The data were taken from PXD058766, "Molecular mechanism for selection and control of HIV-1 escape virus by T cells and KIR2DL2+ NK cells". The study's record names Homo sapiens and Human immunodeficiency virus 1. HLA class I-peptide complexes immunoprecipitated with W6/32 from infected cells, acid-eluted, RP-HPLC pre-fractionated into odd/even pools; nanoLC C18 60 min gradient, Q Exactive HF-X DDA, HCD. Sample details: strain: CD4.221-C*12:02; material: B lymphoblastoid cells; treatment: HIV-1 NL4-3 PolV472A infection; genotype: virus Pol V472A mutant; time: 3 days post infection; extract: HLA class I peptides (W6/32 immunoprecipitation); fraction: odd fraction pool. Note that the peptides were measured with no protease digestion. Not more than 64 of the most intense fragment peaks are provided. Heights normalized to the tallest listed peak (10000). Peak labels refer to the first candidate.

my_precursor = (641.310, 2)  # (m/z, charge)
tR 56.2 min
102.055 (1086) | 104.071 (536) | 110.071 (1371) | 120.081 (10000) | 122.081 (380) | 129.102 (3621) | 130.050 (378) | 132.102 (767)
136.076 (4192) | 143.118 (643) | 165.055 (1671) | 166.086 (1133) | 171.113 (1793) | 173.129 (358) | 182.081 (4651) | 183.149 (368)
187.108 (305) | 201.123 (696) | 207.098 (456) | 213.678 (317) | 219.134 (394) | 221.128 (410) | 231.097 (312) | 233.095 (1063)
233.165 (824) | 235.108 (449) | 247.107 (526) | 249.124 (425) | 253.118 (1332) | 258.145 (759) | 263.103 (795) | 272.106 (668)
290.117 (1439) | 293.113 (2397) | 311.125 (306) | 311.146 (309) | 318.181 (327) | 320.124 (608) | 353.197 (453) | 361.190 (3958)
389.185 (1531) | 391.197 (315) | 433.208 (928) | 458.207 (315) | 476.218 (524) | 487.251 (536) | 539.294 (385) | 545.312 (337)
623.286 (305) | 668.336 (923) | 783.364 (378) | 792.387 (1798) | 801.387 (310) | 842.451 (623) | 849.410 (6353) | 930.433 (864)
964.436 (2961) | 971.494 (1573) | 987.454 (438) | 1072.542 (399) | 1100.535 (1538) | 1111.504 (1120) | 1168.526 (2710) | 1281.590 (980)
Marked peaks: {"182.081": "y(1)+", "311.125": "y(2)+", "792.387": "y(6)+", "849.410": "y(7)+", "964.436": "y(8)+", "1111.504": "y(9)+", "1168.526": "y(10)+", "171.113": "b(2)+", "318.181": "b(3)+", "433.208": "b(4)+", "842.451": "b(8)+", "971.494": "b(9)+", "1100.535": "b(10)+", "293.113": "y(2)-H2O+", "143.118": "a(2)+", "1072.542": "a(10)+", "235.108": "FD-CO internal", "263.103": "FD internal", "320.124": "GFD internal", "102.055": "imm. E", "120.081": "imm. F", "136.076": "imm. Y"}
Hits:
- LGFDGPRVEEY - 99%
Mods: none
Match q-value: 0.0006
From protein: Protein NLRC5 (NLRC5, Q86WI3)
Residues: 365-375
Taxon: Homo sapiens